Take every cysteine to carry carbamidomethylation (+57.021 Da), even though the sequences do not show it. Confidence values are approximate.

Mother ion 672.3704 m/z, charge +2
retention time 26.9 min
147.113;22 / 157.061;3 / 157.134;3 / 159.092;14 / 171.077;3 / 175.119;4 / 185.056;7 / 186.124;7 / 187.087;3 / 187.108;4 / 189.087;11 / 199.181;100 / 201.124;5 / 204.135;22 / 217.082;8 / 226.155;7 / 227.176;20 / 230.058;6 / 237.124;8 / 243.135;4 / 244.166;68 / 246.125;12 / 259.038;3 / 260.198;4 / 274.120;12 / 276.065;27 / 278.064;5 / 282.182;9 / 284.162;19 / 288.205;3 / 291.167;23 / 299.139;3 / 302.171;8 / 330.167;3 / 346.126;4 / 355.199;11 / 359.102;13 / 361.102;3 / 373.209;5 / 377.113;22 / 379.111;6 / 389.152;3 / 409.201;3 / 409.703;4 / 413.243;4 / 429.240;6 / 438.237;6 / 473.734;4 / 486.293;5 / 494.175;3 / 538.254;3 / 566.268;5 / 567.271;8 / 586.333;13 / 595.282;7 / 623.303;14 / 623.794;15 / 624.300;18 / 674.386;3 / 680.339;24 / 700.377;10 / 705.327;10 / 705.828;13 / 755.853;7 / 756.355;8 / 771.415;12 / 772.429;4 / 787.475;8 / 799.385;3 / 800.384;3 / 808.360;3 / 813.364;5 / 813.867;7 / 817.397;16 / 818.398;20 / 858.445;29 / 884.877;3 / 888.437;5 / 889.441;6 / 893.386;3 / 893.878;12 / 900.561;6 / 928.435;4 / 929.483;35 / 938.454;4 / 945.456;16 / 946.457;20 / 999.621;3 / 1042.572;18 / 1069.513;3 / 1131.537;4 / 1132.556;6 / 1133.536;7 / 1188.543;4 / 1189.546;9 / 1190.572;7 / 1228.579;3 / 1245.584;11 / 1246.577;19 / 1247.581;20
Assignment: TSILASANPINSR (secure)
Calculated monoisotopic mass: 1342.7205 Da; Precursor mass error: +4.3 ppm; Bond coverage: 8 of 12; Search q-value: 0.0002; Observed mass: 1342.726 Da
Labelled peaks:
* 929.48 = y9
* 858.45 = y8
* 284.16 = b3-H2O
* 1042.57 = y10
* 586.33 = y5
* 771.42 = y7
* 189.09 = b2
* 700.38 = y6
* 302.17 = b3
* 486.29 = b5
* 175.12 = y1
* 171.08 = b2-H2O
Apparently also in the isolation window: IICDTYGGWGAHGGGAFSGK, charge 3, m/z 670.98; its peaks: y1 147.11, y2 204.14, b2 227.18, y3 291.17, y4 438.24, y8 680.34, y9 817.40, y10 888.44, y11 945.46, y12 1131.54, y14 1245.58

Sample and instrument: Conditions of this sample: organism: Plasmodium falciparum; strain: NF54; extract: streptavidin pull-down of biotinylated proteins; method: nanoLC-MS/MS Orbitrap Exploris 480 DDA positive mode. Cleavage enzyme: trypsin. Fragmented using HCD.